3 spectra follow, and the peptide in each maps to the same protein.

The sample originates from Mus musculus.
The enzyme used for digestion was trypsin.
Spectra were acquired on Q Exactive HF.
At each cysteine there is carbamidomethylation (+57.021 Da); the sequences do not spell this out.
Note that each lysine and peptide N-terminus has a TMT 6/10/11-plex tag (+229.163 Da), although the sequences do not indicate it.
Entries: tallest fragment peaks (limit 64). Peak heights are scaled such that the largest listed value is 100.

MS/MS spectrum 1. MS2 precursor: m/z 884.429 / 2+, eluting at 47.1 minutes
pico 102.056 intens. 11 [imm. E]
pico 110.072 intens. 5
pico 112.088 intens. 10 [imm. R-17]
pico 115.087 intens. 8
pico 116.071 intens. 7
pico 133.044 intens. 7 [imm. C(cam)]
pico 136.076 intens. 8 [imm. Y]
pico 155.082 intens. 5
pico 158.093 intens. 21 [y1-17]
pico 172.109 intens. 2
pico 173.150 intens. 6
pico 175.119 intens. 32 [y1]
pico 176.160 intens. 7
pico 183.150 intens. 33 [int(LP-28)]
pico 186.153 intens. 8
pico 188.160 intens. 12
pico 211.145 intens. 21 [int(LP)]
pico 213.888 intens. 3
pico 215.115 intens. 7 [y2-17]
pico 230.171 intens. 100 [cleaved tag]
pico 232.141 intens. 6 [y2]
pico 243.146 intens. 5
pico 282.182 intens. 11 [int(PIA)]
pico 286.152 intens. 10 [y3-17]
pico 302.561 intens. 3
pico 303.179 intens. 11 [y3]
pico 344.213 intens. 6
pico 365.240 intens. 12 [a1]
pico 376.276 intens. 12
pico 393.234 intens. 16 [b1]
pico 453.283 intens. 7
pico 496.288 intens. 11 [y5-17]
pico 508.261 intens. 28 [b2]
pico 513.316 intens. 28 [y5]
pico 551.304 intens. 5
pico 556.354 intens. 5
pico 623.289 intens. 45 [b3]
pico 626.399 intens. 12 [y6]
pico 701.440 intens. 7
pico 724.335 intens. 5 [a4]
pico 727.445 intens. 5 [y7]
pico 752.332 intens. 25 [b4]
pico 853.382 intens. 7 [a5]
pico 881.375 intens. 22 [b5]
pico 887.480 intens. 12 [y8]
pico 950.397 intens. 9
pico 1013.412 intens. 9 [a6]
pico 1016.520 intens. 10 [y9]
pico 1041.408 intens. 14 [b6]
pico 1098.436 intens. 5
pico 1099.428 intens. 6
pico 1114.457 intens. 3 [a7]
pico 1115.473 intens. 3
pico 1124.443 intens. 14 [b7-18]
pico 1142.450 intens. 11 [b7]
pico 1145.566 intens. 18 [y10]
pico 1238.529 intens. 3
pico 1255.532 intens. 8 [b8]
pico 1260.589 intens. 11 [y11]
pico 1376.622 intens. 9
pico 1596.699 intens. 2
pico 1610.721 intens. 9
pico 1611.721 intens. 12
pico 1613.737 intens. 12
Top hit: YDDEECTLPIAGR
Estimated probability: 0.99

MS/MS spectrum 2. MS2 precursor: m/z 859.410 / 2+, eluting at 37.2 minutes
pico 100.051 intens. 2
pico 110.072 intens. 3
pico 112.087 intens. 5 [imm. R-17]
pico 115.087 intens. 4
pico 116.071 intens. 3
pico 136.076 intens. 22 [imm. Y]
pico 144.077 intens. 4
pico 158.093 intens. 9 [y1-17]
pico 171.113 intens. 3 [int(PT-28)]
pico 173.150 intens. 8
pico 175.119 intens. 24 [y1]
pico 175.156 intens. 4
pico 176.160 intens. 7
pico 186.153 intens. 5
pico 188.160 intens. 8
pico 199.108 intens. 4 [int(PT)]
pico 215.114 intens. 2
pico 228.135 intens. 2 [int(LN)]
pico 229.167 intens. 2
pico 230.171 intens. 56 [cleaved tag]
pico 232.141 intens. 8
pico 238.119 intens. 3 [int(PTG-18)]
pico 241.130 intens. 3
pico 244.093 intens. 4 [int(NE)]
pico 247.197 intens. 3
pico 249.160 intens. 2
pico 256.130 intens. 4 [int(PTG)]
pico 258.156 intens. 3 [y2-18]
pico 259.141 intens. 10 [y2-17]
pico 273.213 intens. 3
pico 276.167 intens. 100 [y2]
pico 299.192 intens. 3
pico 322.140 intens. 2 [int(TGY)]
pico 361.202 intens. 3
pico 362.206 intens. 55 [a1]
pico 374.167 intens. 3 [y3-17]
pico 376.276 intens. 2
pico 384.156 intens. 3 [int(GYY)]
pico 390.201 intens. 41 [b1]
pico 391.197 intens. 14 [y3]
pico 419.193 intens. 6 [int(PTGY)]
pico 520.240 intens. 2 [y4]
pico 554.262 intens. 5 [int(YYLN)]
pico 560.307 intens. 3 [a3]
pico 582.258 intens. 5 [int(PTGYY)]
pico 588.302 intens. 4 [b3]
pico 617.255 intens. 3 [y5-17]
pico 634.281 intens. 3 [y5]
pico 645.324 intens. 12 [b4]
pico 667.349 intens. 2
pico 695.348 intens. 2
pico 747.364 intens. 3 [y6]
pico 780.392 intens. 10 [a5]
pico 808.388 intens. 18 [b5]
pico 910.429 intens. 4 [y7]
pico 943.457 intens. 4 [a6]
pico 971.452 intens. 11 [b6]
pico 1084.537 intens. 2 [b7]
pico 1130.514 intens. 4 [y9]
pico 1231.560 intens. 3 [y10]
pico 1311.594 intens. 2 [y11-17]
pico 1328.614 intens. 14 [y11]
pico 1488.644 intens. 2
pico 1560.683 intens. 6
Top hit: CPTGYYLNEDTR
Estimated probability: 0.99

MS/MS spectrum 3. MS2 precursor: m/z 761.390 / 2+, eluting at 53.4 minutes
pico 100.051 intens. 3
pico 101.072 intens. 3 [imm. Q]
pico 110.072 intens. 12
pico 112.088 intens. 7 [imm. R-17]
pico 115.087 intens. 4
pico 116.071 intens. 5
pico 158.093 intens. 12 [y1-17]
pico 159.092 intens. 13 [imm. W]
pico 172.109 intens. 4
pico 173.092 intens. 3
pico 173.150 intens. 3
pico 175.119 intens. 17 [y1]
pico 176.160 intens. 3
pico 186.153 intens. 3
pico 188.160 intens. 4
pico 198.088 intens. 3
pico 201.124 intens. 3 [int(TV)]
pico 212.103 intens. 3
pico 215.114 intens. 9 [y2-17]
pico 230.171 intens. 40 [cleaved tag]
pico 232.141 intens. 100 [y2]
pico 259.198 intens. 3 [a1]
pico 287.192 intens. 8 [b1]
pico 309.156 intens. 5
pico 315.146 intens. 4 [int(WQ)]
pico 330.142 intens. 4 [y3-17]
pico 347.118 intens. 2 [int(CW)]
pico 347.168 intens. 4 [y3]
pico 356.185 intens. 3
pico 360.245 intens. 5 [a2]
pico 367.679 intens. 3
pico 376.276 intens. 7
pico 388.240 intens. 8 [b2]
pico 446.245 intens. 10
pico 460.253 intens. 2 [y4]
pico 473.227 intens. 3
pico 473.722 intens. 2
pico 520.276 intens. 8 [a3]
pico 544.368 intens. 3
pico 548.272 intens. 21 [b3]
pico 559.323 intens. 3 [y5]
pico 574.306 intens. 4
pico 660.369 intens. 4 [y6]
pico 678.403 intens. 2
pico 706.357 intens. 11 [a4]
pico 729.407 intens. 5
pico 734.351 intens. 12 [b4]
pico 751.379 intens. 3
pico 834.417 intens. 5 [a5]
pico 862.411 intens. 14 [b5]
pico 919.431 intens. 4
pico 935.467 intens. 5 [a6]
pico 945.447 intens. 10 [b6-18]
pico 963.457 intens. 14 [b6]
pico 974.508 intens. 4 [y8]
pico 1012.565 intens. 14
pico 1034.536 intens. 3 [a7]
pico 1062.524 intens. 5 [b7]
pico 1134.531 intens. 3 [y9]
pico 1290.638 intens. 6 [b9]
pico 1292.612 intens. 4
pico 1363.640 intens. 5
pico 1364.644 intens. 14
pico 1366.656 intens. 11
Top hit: GTCWQTVIDGR
Estimated probability: 0.99

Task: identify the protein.
Fibrillin-1 (Fbn1, Q61554).